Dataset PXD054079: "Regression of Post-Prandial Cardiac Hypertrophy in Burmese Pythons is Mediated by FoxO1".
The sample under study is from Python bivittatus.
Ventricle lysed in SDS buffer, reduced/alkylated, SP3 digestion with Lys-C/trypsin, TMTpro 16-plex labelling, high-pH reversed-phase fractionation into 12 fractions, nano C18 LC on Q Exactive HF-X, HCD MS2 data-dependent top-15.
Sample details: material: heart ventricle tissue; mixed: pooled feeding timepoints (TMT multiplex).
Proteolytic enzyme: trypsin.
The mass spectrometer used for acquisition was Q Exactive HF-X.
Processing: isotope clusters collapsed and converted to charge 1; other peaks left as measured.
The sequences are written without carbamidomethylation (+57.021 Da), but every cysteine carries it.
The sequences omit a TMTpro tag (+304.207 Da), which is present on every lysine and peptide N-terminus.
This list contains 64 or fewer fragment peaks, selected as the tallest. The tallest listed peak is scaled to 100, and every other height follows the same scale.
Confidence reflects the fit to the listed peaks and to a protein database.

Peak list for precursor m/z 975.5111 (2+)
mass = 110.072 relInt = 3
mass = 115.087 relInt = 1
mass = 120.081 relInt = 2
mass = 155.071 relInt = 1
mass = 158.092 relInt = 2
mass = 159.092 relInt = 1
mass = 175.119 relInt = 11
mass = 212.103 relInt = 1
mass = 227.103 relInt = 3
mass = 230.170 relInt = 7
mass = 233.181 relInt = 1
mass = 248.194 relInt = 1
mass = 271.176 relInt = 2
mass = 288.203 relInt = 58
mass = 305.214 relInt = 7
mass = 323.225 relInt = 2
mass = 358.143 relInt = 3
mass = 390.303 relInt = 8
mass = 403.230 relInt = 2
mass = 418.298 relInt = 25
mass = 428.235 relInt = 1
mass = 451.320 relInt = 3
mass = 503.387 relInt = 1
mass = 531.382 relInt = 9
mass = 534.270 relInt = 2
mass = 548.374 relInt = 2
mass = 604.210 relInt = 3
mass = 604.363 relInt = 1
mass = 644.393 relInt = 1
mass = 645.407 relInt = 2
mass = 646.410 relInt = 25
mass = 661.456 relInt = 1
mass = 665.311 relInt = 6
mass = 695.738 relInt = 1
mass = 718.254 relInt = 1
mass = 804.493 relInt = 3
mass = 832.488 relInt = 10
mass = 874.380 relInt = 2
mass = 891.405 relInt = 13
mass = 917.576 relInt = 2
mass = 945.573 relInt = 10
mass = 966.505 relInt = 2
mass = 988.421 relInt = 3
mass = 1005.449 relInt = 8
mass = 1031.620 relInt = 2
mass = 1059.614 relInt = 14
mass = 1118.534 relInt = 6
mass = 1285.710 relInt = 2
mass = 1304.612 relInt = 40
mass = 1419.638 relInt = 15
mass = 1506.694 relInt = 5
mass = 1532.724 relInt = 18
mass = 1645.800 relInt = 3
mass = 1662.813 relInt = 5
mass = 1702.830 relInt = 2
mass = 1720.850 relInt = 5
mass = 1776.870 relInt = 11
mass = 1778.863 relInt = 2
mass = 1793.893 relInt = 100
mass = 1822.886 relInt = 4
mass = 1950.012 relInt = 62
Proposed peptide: LIDWLNPEMMDLR
Conf.: firm, 99%
Mods: only the fixed ones
Precursor error: +0.1 ppm
Share of listed intensity explained: 71%
From protein: Leukocyte elastase inhibitor (LOC103051813, A0A9F5IG69)
Location: 255-267
Species: Python bivittatus
Measured neutral mass: 1949.008 Da
Residues the ladder does not order: P7-E8
Annotation:
mass = 110.072 relInt = 3 ion = ?
mass = 115.087 relInt = 1 ion = ?
mass = 120.081 relInt = 2 ion = ?
mass = 155.071 relInt = 1 ion = ?
mass = 158.092 relInt = 2 ion = y1-NH3
mass = 159.092 relInt = 1 ion = imm W
mass = 175.119 relInt = 11 ion = y1
mass = 212.103 relInt = 1 ion = int NP
mass = 227.103 relInt = 3 ion = int PE
mass = 230.170 relInt = 7 ion = ?
mass = 233.181 relInt = 1 ion = ?
mass = 248.194 relInt = 1 ion = ?
mass = 271.176 relInt = 2 ion = y2-NH3
mass = 288.203 relInt = 58 ion = y2
mass = 305.214 relInt = 7 ion = whole tag
mass = 323.225 relInt = 2 ion = ?
mass = 358.143 relInt = 3 ion = int PEM
mass = 390.303 relInt = 8 ion = a1
mass = 403.230 relInt = 2 ion = y3
mass = 418.298 relInt = 25 ion = b1
mass = 428.235 relInt = 1 ion = ?
mass = 451.320 relInt = 3 ion = ?
mass = 503.387 relInt = 1 ion = a2
mass = 531.382 relInt = 9 ion = b2
mass = 534.270 relInt = 2 ion = y4
mass = 548.374 relInt = 2 ion = ?
mass = 604.210 relInt = 3 ion = int PEMMD
mass = 604.363 relInt = 1 ion = ?
mass = 644.393 relInt = 1 ion = ?
mass = 645.407 relInt = 2 ion = ?
mass = 646.410 relInt = 25 ion = b3
mass = 661.456 relInt = 1 ion = ?
mass = 665.311 relInt = 6 ion = y5
mass = 695.738 relInt = 1 ion = ?
mass = 718.254 relInt = 1 ion = ?
mass = 804.493 relInt = 3 ion = a4
mass = 832.488 relInt = 10 ion = b4
mass = 874.380 relInt = 2 ion = y7-NH3
mass = 891.405 relInt = 13 ion = y7
mass = 917.576 relInt = 2 ion = a5
mass = 945.573 relInt = 10 ion = b5
mass = 966.505 relInt = 2 ion = precursor-H2O^2
mass = 988.421 relInt = 3 ion = y8-NH3
mass = 1005.449 relInt = 8 ion = y8
mass = 1031.620 relInt = 2 ion = a6
mass = 1059.614 relInt = 14 ion = b6
mass = 1118.534 relInt = 6 ion = y9
mass = 1285.710 relInt = 2 ion = b8
mass = 1304.612 relInt = 40 ion = y10
mass = 1419.638 relInt = 15 ion = y11
mass = 1506.694 relInt = 5 ion = ?
mass = 1532.724 relInt = 18 ion = y12
mass = 1645.800 relInt = 3 ion = b11-NH3
mass = 1662.813 relInt = 5 ion = b11
mass = 1702.830 relInt = 2 ion = ?
mass = 1720.850 relInt = 5 ion = ?
mass = 1776.870 relInt = 11 ion = ?
mass = 1778.863 relInt = 2 ion = ?
mass = 1793.893 relInt = 100 ion = ?
mass = 1822.886 relInt = 4 ion = ?
mass = 1950.012 relInt = 62 ion = precursor